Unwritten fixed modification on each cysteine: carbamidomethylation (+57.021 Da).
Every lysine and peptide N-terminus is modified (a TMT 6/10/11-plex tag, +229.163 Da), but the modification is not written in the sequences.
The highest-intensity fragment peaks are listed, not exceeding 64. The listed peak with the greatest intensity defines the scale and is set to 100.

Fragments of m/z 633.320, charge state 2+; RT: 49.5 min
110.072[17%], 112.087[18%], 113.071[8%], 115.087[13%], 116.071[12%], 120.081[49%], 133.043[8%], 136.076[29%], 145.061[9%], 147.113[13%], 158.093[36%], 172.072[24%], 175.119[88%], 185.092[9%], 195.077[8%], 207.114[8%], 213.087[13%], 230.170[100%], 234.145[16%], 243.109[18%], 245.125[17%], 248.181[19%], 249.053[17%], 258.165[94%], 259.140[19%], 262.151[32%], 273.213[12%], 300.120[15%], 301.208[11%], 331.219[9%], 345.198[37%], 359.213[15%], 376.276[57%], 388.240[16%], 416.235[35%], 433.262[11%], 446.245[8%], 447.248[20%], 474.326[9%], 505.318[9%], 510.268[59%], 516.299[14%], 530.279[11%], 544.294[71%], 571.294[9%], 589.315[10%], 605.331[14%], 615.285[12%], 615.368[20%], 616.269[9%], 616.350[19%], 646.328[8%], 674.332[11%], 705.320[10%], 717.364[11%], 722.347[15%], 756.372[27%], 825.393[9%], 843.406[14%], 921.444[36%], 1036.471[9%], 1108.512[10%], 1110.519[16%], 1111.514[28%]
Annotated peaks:
175.119	y1+ +R
510.268	y4+ +SFT
722.347	y6+ +PD
921.444	y8+ +AQ
345.198	b1+ +D
416.235	b2+ +A
544.294	b3+ +Q
756.372	b5+ +PD
843.406	b6+ +S
158.093	y1-NH3+
259.140	y2-NH3+
705.320	y6-NH3+
825.393	b6-H2O+
388.240	a2+
516.299	a3+
300.120	int PDS
112.087	imm. R-NH3
120.081	imm. F
230.170	tag ion
Candidates:
* DAQPDSFTR, probability 99%
Modifications: only the fixed ones
Formula: C51[13C]4H85N14[15N]O19
Intensity explained: 47%
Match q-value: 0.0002
Protein match: Integrator complex subunit 4 (IntS4, Q9W3E1)
Neutral mass: 1264.625 Da
Stretches of unproven order: P4-D5, F7-T8

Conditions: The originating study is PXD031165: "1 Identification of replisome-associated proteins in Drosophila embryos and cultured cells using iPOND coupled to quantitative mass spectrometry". In terms of species, the sample is from Drosophila melanogaster. Sample conditions: extract: iPOND streptavidin pull-down of EdU-labelled nascent chromatin; multiplexed conditions: EdU pulse and thymidine chase replicates. Digestion was done with trypsin. Peptide fragmentation: HCD.